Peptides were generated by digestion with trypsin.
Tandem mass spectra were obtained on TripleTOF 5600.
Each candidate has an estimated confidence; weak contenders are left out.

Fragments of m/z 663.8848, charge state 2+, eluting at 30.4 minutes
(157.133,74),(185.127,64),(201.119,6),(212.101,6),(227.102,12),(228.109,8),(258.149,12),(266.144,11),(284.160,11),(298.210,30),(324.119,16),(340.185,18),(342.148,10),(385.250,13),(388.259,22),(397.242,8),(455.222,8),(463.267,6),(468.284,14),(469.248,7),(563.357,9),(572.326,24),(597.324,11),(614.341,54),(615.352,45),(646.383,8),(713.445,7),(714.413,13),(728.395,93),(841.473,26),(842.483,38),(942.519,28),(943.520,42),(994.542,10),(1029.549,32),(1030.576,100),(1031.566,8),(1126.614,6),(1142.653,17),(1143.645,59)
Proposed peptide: AILSTINPELQK
ID confidence: 99%
Modified residues: none
Error: -0.3 ppm
Cleavages seen: 7 of 11
Residues the ladder does not order: A1-I2, P8-E9, L10-K12
Ion assignments:
157.133 → a2
185.127 → b2
212.101 → internal-NP
227.102 → internal-PE
258.149 → y2-17
298.210 → b3
340.185 → internal-PEL
385.250 → b4
388.259 → y3
468.284 → b5-18
597.324 → y5-17
614.341 → y5
728.395 → y6
841.473 → y7
942.519 → y8
1029.549 → y9
1142.653 → y10